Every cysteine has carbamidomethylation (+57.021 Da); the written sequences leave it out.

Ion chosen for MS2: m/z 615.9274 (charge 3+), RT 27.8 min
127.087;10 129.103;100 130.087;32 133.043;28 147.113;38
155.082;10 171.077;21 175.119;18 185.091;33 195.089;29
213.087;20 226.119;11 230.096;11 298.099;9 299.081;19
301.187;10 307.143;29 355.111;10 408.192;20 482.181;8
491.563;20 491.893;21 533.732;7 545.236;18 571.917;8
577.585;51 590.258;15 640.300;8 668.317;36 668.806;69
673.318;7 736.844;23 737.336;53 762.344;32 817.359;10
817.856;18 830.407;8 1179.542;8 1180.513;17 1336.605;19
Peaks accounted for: y1 +K at 147.113; y2 +C at 307.143; y3 +T at 408.192; y10²⁺ at 640.300; y11 +G at 1336.605; y11²⁺ at 668.806; y12²⁺ +H at 737.336; y12³⁺ at 491.893; y13²⁺ +C at 817.359; y13³⁺ at 545.236; y14³⁺ +P at 577.585; b2 +DP at 213.087; b10 at 1180.513; y1-H2O at 129.103; y1-NH3 at 130.087; b3-H2O at 355.111; a2 at 185.091; Imm-C(cam) at 133.043; y13²⁺ M+1 at 817.856
Best match: DPCHGVTCRPQ(+0.98)ETCK
Confidence: 99%
PTMs: deamidation on Q11
Precursor mass error: -0.0 ppm
Matched intensity: 65%
Protein match: IgGFc-binding protein (FCGBP, Q9Y6R7)
Taxon: Homo sapiens

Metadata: The analysed material came from Homo sapiens. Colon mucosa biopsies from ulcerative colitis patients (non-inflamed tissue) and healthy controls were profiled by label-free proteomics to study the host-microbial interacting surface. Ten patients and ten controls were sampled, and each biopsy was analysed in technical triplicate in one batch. Sample conditions: material: colon mucosa biopsy (sigmoid); clinical group: healthy control; method: nanoLC C18, Q Exactive Plus, positive DDA, label-free. The protein sample was treated with trypsin for digestion. Fragmentation mode: HCD.